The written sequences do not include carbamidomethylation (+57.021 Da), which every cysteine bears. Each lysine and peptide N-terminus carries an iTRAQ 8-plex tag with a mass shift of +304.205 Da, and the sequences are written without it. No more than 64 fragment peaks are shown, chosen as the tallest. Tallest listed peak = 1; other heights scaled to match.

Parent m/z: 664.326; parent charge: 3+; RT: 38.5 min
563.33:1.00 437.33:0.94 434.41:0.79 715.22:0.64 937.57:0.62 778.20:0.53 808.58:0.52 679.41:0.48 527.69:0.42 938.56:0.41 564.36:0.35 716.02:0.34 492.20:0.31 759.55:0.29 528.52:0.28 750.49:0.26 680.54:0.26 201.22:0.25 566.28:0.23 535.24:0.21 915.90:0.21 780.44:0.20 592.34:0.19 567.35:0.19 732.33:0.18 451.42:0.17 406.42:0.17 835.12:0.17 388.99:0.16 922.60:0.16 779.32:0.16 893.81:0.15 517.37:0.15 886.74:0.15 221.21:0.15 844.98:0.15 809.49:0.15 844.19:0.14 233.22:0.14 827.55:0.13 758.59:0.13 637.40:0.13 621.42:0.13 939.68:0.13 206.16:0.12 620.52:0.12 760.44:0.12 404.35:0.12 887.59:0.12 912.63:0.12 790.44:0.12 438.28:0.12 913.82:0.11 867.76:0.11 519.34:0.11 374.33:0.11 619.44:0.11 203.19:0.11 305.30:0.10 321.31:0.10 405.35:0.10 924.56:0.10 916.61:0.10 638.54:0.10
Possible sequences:
#1 EEGRYDEEIEVYR, probability 99%
Chemical formula: C79[13C]7H131N22[15N]O31
Calculated monoisotopic mass: 1989.9587 Da
Explained intensity: 52%
Bonds covered: 9 of 12
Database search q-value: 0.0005
Protein: Transmembrane protein 201 (Tmem201, D3ZBW3)
Position in protein: 142-154
Peak identities: 388.99 b4++ | 434.41 b1+ | 437.33 y3+ | 438.28 y3+ M+1 | 527.69 b6++ | 563.33 b2+ | 564.36 b2+ M+1 | 566.28 y4+ | 592.34 b7++ or a3+ | 679.41 y5+ | 680.54 y5+ M+1 | 715.22 y11++ | 778.20 b10++ | 808.58 y6+ | 809.49 y6+ M+1 | 827.55 b11++ | 937.57 y7+ | 938.56 y7+ M+1

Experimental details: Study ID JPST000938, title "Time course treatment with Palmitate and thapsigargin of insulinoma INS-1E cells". Source organism: Rattus rattus. Conditions of this sample: material: INS-1E insulinoma cells; strain: INS-1E. Proteolysis was carried out with trypsin. Instrument: LTQ Orbitrap Velos, CID. The fragment scans are low resolution (about ±0.5 m/z).